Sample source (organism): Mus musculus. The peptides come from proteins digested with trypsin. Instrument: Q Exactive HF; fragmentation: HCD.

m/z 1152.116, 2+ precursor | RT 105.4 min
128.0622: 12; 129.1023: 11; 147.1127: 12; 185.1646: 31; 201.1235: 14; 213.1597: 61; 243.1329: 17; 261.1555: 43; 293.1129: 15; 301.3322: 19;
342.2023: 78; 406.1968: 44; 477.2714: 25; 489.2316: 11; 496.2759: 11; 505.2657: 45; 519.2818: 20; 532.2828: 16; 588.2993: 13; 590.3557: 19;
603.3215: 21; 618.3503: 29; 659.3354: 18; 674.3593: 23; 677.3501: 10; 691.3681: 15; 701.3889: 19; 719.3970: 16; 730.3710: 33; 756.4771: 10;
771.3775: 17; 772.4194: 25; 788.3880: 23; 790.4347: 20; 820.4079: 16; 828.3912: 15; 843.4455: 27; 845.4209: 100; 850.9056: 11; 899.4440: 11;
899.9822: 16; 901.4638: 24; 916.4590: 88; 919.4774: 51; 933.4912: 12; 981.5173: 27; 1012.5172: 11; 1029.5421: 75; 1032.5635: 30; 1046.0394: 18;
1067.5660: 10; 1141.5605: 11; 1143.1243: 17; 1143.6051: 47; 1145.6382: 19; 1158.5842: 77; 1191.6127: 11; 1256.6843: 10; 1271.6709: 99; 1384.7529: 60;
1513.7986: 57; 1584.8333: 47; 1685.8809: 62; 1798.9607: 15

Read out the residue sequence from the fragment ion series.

For the precursor at m/z 1152.116 in charge state 2+, the neutral mass is 2302.217 Da.

The y series is read from the C-terminus and starts from water plus a proton (19.018):
y1 147.1127: +128.0949 = K
y2 261.1555: +114.0428 = N
y4 532.2828: +271.1273 = tentatively D + R, order unknown
y5 603.3215: +71.0387 = A
y6 674.3593: +71.0378 = A
y8 845.4209: +171.0616 = tentatively G + N, order unknown
y9 916.4590: +71.0381 = A
y10 1029.5421: +113.0831 = L/I
y11 1158.5842: +129.0421 = E
y12 1271.6709: +113.0867 = L/I
y13 1384.7529: +113.0820 = L/I
y14 1513.7986: +129.0457 = E
y15 1584.8333: +71.0347 = A
y16 1685.8809: +101.0476 = T
y17 1798.9607: +113.0798 = L/I
MH+ exceeds the last y ion by 504.26, corresponding to a gap, left open

b series, read from the N-terminus, starting from a proton (1.007):
b2 213.1597: +212.1524 = tentatively L/I + V, order unknown
b3 342.2023: +129.0426 = E
b4 505.2657: +163.0634 = Y
b5 618.3503: +113.0846 = L/I
b6 719.3970: +101.0467 = T
b7 790.4347: +71.0377 = A
b8 919.4774: +129.0427 = E
b9 1032.5635: +113.0861 = L/I
b10 1145.6382: +113.0747 = L/I

Reading, N- to C-terminus: [212.1524 Da]EYLTAELLELA[171.0616 Da]AA[271.1273 Da]NK (unresolved stretches are given as masses). Mass does not tell L from I, so L stands for either.

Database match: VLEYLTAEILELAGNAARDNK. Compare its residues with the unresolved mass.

212.1524: VL, 212.152 by calculation
171.0616: GN, 171.064 by calculation
271.1273: RD, 271.128 by calculation
Total: 2302.217 Da calculated, 2302.217 Da from the precursor.

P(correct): 99%
Identified fragments: 147.1127 = y1, 261.1555 = y2, 532.2828 = y4, 603.3215 = y5, 674.3593 = y6, 845.4209 = y8, 916.4590 = y9, 1029.5421 = y10, 1158.5842 = y11, 1271.6709 = y12, 1384.7529 = y13, 1513.7986 = y14, 1584.8333 = y15, 1685.8809 = y16, 843.4455 = y16 2+, 1798.9607 = y17, 899.9822 = y17 2+, 981.5173 = y18 2+, 1046.0394 = y19 2+, 213.1597 = b2, 342.2023 = b3, 505.2657 = b4, 618.3503 = b5, 719.3970 = b6, 790.4347 = b7, 919.4774 = b8, 1032.5635 = b9, 1145.6382 = b10, 129.1023 = y1-H2O, 771.3775 = y7-NH3, 828.3912 = y8-NH3, 1012.5172 = y10-NH3, 1141.5605 = y11-NH3, 701.3889 = b6-H2O, 772.4194 = b7-H2O, 901.4638 = b8-H2O, 1256.6843 = b11-H2O, 185.1646 = a2, 477.2714 = a4, 590.3557 = a5, 1143.6051 = p-NH3 2+, 243.1329 = internal LE, 293.1129 = internal EY, 406.1968 = internal LEY, 519.2818 = internal LEYL